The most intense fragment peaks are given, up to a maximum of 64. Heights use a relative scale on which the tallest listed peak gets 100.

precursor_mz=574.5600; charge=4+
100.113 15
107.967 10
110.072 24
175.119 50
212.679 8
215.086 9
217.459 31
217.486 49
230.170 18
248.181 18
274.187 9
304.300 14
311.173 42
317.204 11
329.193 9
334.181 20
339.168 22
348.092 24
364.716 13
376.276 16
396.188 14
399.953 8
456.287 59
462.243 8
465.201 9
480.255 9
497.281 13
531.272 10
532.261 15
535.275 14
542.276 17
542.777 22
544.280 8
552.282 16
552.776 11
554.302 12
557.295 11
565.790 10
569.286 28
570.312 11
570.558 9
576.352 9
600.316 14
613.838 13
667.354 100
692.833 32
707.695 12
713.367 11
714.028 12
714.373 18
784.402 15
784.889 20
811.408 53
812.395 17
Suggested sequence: [+229.1629]-SPGTRPEDEADGK[+229.1629]PPQR
Conf.: fairly confident
Alternatives: -
PTMs: a TMT 6/10/11-plex tag on the N-terminus and a TMT 6/10/11-plex tag on K13; Precursor mass error: +3.8 ppm; Share of listed intensity explained: 28%; Bond coverage: 6 of 16; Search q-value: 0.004; Protein: Sodium- and chloride-dependent taurine transporter (Slc6a6, P31643); Location: 25-41; Taxon: Rattus norvegicus; Precursor neutral mass: 2294.211 Da
Peaks accounted for: [(456.287, "y6^2"), (175.119, "y1"), (692.833, "b11^2"), (230.170, "intact tag"), (784.402, "y12^2"), (600.316, "b13^3"), (535.275, "b8^2"), (364.716, "b5^2"), (613.838, "y9^2"), (497.281, "y4"), (707.695, "b16^3"), (317.204, "b1"), (570.312, "precursor-NH3^4"), (480.255, "y4-NH3"), (570.558, "precursor-NH3^4 13C")]

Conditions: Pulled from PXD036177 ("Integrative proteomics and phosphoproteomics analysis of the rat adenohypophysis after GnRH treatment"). The sample derives from Rattus norvegicus. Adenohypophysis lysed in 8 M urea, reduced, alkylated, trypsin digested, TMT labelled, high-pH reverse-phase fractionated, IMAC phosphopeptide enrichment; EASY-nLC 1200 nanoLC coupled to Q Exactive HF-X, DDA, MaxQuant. Recorded for this sample: material: adenohypophysis; multiplexed conditions: negative control and GnRH (gonadorelin) treated. Peptides were generated by digestion with trypsin. Peptides were fragmented with HCD.